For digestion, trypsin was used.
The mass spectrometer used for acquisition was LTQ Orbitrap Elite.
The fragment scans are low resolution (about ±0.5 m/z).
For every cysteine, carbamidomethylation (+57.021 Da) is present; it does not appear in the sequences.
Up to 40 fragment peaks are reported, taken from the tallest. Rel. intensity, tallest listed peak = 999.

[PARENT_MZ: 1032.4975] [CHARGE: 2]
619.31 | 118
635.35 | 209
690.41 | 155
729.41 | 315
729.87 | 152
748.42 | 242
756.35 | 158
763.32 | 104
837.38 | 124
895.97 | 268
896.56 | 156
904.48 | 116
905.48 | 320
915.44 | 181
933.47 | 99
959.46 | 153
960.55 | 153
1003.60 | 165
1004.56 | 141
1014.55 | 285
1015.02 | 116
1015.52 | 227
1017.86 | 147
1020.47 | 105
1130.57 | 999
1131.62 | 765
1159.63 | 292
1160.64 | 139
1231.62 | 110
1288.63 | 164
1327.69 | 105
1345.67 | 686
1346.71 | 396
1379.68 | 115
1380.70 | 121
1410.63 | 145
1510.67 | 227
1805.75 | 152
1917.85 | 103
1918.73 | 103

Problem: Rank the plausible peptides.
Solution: SGEAFDRPVTVGYMYMLK (very strong)

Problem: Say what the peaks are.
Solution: y7 905.48 | y12 2+ 729.41 | b11 1159.63 | y15 2+ 895.97 | b14 1510.67 | b13 2+ 690.41 | y16 2+ 960.55 | b9 959.46 | b11 M+1 1160.64 | b15 2+ 837.38 | b13 M+1 1380.70 | b13 1379.68 | b7 763.32 | b17 M+1 1918.73 | b17 1917.85